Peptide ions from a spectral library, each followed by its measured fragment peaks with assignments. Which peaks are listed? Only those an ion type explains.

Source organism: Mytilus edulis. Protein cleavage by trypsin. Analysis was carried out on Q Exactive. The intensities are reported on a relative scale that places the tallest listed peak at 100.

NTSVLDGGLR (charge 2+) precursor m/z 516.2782
mz[72.081] = 30 [immonium V],
mz[74.060] = 12 [immonium T],
mz[86.097] = 100 [immonium L/I],
mz[87.055] = 9 [a_1],
mz[88.039] = 10 [immonium D],
mz[159.112] = 8 [SV-CO internal],
mz[175.119] = 19 [y_1],
mz[187.107] = 2 [SV internal],
mz[188.102] = 29 [a_2],
mz[198.086] = 7 [b_2-H2O],
mz[199.070] = 10 [b_2-NH3],
mz[216.097] = 35 [b_2],
mz[230.077] = 4 [DGG internal],
mz[285.117] = 17 [b_3-H2O],
mz[328.195] = 3 [y_3-NH3],
mz[343.161] = 2 [LDGG internal],
mz[384.188] = 3 [b_4-H2O],
mz[385.220] = 3 [y_4-NH3],
mz[402.245] = 59 [y_4],
mz[630.355] = 59 [y_6],
mz[729.423] = 34 [y_7],
mz[816.456] = 69 [y_8]
Est. probability: 0.99

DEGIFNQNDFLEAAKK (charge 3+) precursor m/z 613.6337
mz[129.102] = 67 [y_1-H2O],
mz[130.086] = 28 [y_1-NH3],
mz[143.117] = 33 [GI-CO internal],
mz[147.112] = 33 [y_1],
mz[171.112] = 8 [GI internal],
mz[200.138] = 18 [AK internal],
mz[217.080] = 88 [a_2],
mz[245.075] = 100 [b_2],
mz[262.117] = 27 [FN internal],
mz[275.206] = 17 [y_2],
mz[302.097] = 82 [b_3],
mz[346.243] = 9 [y_3],
mz[417.280] = 34 [y_4],
mz[573.296] = 8 [y_10-H2O(2+)],
mz[659.407] = 33 [y_6],
mz[704.349] = 17 [y_12-NH3(2+)],
mz[712.859] = 23 [y_12(2+)],
mz[806.473] = 38 [y_7],
mz[921.498] = 35 [y_8],
mz[1035.541] = 44 [y_9],
mz[1146.569] = 20 [y_10-NH3],
mz[1163.589] = 20 [y_10],
mz[1277.646] = 24 [y_11]
Est. probability: 0.99

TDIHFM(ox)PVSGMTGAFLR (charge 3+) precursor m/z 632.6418
mz[169.133] = 28 [PV-CO internal],
mz[175.118] = 18 [y_1],
mz[197.127] = 8 [PV internal],
mz[217.081] = 6 [b_2],
mz[381.168] = 15 [b_6(2+)],
mz[435.270] = 9 [y_3],
mz[439.227] = 7 [a_4],
mz[467.225] = 19 [b_4],
mz[506.306] = 8 [y_4],
mz[545.249] = 12 [IHFM(ox) internal],
mz[563.329] = 44 [y_5],
mz[586.297] = 8 [a_5],
mz[614.291] = 30 [b_5],
mz[664.375] = 48 [y_6],
mz[697.329] = 11 [b_6-CH4SO],
mz[761.325] = 69 [b_6],
mz[795.418] = 10 [y_7],
mz[852.436] = 29 [y_8],
mz[921.459] = 15 [y_9-H2O],
mz[922.448] = 8 [y_9-NH3],
mz[939.469] = 100 [y_9],
mz[957.449] = 5 [b_8],
mz[1038.526] = 74 [y_10],
mz[1101.496] = 8 [b_10]
Est. probability: 0.99

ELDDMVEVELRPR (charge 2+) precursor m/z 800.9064
mz[175.119] = 63 [y_1],
mz[215.139] = 79 [a_2],
mz[225.122] = 29 [b_2-H2O],
mz[243.133] = 26 [b_2],
mz[272.172] = 46 [y_2],
mz[385.239] = 13 [y_6(2+)],
mz[455.173] = 40 [b_4-H2O],
mz[473.186] = 25 [b_4],
mz[524.333] = 13 [y_4-NH3],
mz[541.357] = 48 [y_4],
mz[564.813] = 100 [y_9(2+)],
mz[622.327] = 61 [y_10(2+)],
mz[653.369] = 25 [y_5-NH3],
mz[670.393] = 23 [y_5],
mz[752.437] = 27 [y_6-NH3],
mz[791.896] = 59 [precursor-H2O(2+)],
mz[792.401] = 95 [precursor-H2O(2+)+i],
mz[881.486] = 81 [y_7-NH3],
mz[898.508] = 52 [y_7],
mz[980.547] = 32 [y_8-NH3]
Est. probability: 0.99

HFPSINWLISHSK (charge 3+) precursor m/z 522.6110
mz[110.071] = 41 [immonium H],
mz[120.080] = 39 [immonium F],
mz[129.102] = 20 [y_1-H2O],
mz[130.085] = 9 [y_1-NH3],
mz[147.112] = 12 [y_1],
mz[159.091] = 100 [immonium W],
mz[173.128] = 52 [SI-CO internal],
mz[197.102] = 6 [SH-CO internal],
mz[201.122] = 16 [SI internal],
mz[225.097] = 27 [SH internal],
mz[228.133] = 12 [IN internal],
mz[234.144] = 12 [y_2],
mz[245.127] = 6 [FP internal],
mz[257.140] = 41 [a_2],
mz[285.133] = 68 [b_2],
mz[312.128] = 7 [SHS internal],
mz[320.170] = 8 [ISH-H2O internal],
mz[338.181] = 10 [ISH internal],
mz[353.191] = 13 [y_3-H2O],
mz[371.203] = 23 [y_3],
mz[412.218] = 23 [PSIN internal],
mz[425.212] = 8 [ISHS internal],
mz[451.207] = 10 [b_4-H2O],
mz[458.234] = 43 [y_4],
mz[469.217] = 19 [b_4],
mz[553.305] = 12 [y_5-H2O],
mz[564.297] = 13 [b_5-H2O],
mz[571.316] = 59 [y_5],
mz[582.305] = 12 [b_5],
mz[684.402] = 33 [y_6],
mz[696.343] = 47 [b_6],
mz[870.476] = 10 [y_7],
mz[882.427] = 12 [b_7]
Est. probability: 0.99